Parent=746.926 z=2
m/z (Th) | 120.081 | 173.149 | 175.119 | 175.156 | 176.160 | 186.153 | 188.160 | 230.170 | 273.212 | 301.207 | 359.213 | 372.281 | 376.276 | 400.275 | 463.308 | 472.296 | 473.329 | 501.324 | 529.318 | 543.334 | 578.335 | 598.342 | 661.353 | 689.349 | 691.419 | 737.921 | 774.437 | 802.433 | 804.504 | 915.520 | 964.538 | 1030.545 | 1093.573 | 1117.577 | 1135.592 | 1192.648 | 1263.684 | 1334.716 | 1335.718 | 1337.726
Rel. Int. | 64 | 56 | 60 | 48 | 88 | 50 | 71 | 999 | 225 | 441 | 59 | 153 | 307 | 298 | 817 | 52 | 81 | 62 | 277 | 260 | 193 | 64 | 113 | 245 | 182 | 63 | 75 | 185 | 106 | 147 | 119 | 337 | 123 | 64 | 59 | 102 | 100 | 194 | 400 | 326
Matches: {"(+229.16)-AVEC(+57.02)LLDSK(+229.16)": "99%"}
Modifications: a TMT 6/10/11-plex tag on the N-terminus, carbamidomethylation on C4 and a TMT 6/10/11-plex tag on K9 | Monoisotopic mass: 1491.8373 Da | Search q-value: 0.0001 | Source protein: Translocation protein SEC62 (Sec62, Q7TP42) | Position in protein: 259-267 | Taxon: Rattus norvegicus
Identified fragments: 230.17 = whole tag, 273.21 = a(1), 301.21 = b(1), 372.28 = a(2), 376.28 = y(1), 400.28 = b(2), 463.31 = y(2), 501.32 = a(3), 529.32 = b(3), 578.34 = y(3), 661.35 = a(4), 689.35 = b(4), 691.42 = y(4), 737.92 = prec-H2O²⁺, 774.44 = a(5), 802.43 = b(5), 804.50 = y(5), 915.52 = b(6), 964.54 = y(6), 1030.55 = b(7), 1093.57 = y(7), 1117.58 = b(8), 1192.65 = y(8)

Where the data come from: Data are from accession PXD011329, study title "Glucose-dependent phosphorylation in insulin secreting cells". Source organism: Rattus norvegicus. Experimental condition: strain: INS-1E; material: cell lysate; medium: Krebs-Ringer bicarbonate HEPES buffer; multiplexed conditions: high glucose 16.7 mM and low glucose 2.5 mM at 5, 30 and 60 min. Enzyme used for proteolysis: trypsin. The spectra were recorded on LTQ Orbitrap Elite.